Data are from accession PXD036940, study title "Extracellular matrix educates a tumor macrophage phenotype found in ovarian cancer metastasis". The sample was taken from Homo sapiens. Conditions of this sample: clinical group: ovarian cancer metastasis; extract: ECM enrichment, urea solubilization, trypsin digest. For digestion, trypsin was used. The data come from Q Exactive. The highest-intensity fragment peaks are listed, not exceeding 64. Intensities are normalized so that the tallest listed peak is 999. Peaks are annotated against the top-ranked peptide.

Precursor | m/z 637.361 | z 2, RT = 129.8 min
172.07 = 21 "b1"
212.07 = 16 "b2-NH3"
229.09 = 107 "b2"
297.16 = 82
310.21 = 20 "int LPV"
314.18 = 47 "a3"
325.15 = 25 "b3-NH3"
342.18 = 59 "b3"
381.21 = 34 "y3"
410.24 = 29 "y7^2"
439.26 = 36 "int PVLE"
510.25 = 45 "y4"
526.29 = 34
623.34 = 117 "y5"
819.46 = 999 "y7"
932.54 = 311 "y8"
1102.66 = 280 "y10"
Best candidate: (+43.01)-QGLLPVLESFK [0.75]; else none of these [0.25]
Precursor neutral mass: 1272.707 Da